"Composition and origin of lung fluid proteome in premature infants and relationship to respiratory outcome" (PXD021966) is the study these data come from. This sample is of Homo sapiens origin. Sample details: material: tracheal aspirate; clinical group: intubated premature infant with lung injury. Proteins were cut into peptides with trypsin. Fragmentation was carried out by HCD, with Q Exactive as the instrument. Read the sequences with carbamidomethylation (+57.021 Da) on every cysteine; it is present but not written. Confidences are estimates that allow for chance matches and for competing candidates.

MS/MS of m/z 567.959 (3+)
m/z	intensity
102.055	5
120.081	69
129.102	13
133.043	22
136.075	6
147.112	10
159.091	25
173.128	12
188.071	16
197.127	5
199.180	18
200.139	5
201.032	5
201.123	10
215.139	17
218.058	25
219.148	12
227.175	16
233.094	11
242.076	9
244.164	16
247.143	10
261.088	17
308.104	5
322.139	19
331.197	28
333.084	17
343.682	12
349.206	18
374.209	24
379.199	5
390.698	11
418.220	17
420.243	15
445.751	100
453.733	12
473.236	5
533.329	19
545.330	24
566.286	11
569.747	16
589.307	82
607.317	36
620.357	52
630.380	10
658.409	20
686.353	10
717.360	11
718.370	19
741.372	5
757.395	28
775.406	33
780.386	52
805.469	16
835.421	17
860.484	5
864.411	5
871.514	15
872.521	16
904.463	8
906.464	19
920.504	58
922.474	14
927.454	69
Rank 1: ELLHNPAFCSLATTK (0.99)
Modifications: only the fixed ones
Calculated monoisotopic mass: 1700.8556 Da
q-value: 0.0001
Protein: Complement C3 (C3, P01024)
Observed mass: 1700.855 Da
Order not shown by the fragments: E1-H4, P6-A7
Marked peaks: a1 = 102.055, Imm-F = 120.081, y1-H2O = 129.102, Imm-C(cam) = 133.043, y1 = 147.112, int. SL-CO = 173.128, int. LL-CO = 199.180, int. SL = 201.123, a2 = 215.139, int. LL = 227.175, b4²⁺ = 247.143, int. FC = 308.104, y3-H2O = 331.197, b6-H2O²⁺ = 343.682, y3 = 349.206, b7-H2O²⁺ = 379.199, y7²⁺ = 390.698, y4 = 420.243, y5 = 533.329, b5-H2O = 589.307, b5 = 607.317, y6 = 620.357, b6-H2O = 686.353, b7-H2O = 757.395, b7 = 775.406, y7 = 780.386, b8-H2O = 904.463, b8 = 922.474, y8 = 927.454